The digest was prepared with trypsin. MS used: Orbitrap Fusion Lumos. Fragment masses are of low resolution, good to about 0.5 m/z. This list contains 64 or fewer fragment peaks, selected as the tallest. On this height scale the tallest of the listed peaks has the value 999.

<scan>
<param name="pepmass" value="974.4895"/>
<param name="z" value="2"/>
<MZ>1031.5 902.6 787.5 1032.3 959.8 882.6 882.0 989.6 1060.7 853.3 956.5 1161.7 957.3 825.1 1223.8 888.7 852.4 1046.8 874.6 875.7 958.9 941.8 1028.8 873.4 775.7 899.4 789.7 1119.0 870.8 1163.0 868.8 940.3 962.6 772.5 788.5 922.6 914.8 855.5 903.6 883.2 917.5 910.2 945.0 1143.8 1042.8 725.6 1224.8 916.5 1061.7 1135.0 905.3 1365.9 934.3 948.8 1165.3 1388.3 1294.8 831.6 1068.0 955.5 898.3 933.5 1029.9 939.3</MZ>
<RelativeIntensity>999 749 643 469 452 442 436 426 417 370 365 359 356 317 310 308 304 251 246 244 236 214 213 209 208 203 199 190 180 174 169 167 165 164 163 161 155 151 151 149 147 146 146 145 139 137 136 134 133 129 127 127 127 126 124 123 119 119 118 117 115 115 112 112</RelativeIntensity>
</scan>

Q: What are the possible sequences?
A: {"AVLSVLAAYASDPEEQER": 0.99}

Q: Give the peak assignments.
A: 787.5 y6+, 902.6 y7+, 989.6 y8+, 1060.7 y9+, 1223.8 y10+, 1294.8 y11+, 1365.9 y12+, 789.7 y14++, 939.3 y17++, 725.6 b8+, 888.7 b9+, 959.8 b10+, 1046.8 b11+, 1161.7 b12+, 870.8 b9-H2O+, 1028.8 b11-H2O+, 1143.8 b12-H2O+, 788.5 y6+ 13C, 903.6 y7+ 13C, 1029.9 b11-H2O+ 13C, 1061.7 y9+ 13C, 1224.8 y10+ 13C

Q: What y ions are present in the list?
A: y6, y7, y8, y9, y10, y11, y12, y14 and y17.

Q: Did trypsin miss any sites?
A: There are none.

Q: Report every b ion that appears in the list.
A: b8, b9, b10, b11 and b12.